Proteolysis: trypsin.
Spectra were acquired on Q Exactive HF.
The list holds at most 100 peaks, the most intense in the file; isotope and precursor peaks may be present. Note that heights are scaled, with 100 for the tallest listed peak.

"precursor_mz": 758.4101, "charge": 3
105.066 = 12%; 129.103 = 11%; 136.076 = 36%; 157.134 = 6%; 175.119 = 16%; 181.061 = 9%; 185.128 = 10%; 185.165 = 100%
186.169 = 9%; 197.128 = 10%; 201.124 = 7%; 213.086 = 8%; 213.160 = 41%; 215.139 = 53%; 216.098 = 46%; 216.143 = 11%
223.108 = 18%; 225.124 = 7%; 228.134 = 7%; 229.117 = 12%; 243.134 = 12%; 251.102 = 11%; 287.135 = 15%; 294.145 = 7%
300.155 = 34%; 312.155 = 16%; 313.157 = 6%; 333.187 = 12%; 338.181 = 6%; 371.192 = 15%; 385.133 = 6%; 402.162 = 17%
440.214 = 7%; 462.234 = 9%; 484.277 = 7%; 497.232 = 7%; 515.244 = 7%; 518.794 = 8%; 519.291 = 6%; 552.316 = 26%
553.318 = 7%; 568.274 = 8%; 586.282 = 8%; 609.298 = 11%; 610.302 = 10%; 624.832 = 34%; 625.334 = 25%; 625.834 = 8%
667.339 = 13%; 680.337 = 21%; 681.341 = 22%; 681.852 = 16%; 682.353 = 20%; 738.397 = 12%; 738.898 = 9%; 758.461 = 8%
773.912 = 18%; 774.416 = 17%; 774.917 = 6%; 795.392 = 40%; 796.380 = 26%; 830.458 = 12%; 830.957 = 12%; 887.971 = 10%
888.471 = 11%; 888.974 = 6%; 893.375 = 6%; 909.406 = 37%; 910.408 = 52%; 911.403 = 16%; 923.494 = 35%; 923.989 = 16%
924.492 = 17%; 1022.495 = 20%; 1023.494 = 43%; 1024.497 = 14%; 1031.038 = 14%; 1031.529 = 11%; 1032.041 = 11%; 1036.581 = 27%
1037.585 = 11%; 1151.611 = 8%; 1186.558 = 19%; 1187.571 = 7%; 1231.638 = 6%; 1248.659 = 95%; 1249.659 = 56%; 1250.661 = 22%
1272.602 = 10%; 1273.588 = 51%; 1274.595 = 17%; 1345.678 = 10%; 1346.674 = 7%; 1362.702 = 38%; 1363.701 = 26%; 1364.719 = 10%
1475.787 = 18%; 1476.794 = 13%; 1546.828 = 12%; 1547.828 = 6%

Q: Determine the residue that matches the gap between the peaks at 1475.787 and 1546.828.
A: Delta = 71.041; match: alanine (A) (residue mass 71.037).

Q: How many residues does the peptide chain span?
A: 20 residues.

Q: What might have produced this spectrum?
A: LVSQADLALNPDLKQDTIYR 99%

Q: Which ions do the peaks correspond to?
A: 185.165 [a2]; 1248.659 [y10]; 1249.659 [y10+i]; 215.139 [int. TI]; 216.098 [int. SQ]; 213.160 [b2]; 795.392 [y6]; 1362.702 [y11]; 136.076 [Imm-Y]; 923.494 [y7]; 624.832 [y10^2]; 300.155 [int. ADL]; 1036.581 [y8]; 552.316 [y4]; 1363.701 [y11+i]; 625.334 [y10^2+i]; 1250.661 [y10+2i]; 682.353 [y11^2+i]; 773.912 [y13^2]; 1475.787 [y12]; 774.416 [y13^2+i]; 924.492 [y7+i]; 402.162 [int. SQAD]; 175.119 [y1]; 681.852 [y11^2]; 287.135 [int. SQA]; 371.192 [int. ADLA]; 1031.038 [y18^2]; 667.339 [y5]; 1476.794 [y12+i]; 830.957 [y14^2+i]; 738.397 [y12^2]; 229.117 [int. DL]; 1546.828 [y13]; 830.458 [y14^2]; 888.471 [y15^2+i]; 216.143 [int. TI+i]; 1037.585 [y8+i]; 887.971 [y15^2]; 197.128 [int. TI-18]; 1345.678 [y11-17]; 185.128 [int. LA]; 738.898 [y12^2+i]; 186.169 [a2+i]; 213.086 [int. PD]; 625.834 [y10^2+2i]; 1151.611 [y9]; 518.794 [y8^2]; 228.134 [int. LN]; 1346.674 [y11-17+i]; 440.214 [int. LNPD]; 201.124 [int. DL-28]; 553.318 [y4+i]; 888.974 [y15^2+2i]; 157.134 [int. LA-28]; 1547.828 [y13+i]; 774.917 [y13^2+2i]; 338.181 [y2]; 1231.638 [y10-17]
Probable second peptide in the scan: EISYLNDAFESAR/2 at m/z 757.86, with 243.134 [b2]; 333.187 [y3]; 462.234 [y4]; 609.298 [y5]; 680.337 [y6]; 909.406 [y8]; 1022.495 [y9]